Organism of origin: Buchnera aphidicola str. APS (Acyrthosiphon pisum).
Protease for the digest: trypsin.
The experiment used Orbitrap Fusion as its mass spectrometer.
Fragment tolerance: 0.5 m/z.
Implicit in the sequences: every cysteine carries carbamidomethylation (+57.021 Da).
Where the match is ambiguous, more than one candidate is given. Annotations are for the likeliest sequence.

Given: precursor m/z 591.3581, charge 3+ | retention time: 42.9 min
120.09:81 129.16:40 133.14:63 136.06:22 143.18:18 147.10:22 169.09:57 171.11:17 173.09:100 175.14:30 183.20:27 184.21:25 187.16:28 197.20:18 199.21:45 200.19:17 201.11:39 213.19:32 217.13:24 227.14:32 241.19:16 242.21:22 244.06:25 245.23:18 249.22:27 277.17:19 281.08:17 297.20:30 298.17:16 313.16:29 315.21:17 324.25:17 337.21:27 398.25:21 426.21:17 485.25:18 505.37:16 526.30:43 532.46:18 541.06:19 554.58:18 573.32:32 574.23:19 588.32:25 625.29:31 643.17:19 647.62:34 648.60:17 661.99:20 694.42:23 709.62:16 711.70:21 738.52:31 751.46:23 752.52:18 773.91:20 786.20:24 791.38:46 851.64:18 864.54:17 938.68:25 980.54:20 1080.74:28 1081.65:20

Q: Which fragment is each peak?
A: 147.10 y1 +K, 526.30 y4 +SYE, 625.29 y5 +V, 738.52 y6 +L, 851.64 y7 +L, 426.21 y7++, 773.91 y13++, 227.14 b2 +LI, 129.16 y1-H2O, 324.25 b3-NH3, 694.42 b6-NH3, 199.21 a2, 313.16 a3 or y5++, 136.06 Imm-Y

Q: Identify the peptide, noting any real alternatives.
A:
#1 LINLKEPLLLVSYEK 0.99

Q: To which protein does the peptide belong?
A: Glycine--tRNA ligase alpha subunit (glyQ, P57236), residues 232 to 246.

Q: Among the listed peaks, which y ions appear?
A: y1, y4, y5, y6, y7 and y13.

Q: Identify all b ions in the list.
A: b2.

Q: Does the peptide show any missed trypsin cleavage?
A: The peptide has 1, after K5.